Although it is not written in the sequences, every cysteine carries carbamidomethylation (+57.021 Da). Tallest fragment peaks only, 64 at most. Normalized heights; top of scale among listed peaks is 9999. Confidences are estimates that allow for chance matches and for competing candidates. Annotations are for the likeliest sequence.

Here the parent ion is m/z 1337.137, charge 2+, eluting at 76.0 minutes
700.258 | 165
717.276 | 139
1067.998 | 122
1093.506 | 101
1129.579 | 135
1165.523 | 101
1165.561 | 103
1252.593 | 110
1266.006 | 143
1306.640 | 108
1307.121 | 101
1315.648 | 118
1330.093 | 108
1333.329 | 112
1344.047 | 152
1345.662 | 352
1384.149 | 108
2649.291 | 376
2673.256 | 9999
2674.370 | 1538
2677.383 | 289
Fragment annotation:
parent 2673.26
b7-NH3 700.26
b7 717.28
y19-NH3++ 1093.51
Peptide candidates:
* LGDNADMAM(ox)IELVDFNELYNGGKK | tentative, 55%
* anything else | tentative, 45%

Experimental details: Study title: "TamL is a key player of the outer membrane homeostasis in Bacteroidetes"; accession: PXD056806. Source organism: Flavobacterium johnsoniae. Recorded for this sample: medium: CYE medium. Peptides were produced with trypsin as the protease. Source instrument: timsTOF Pro.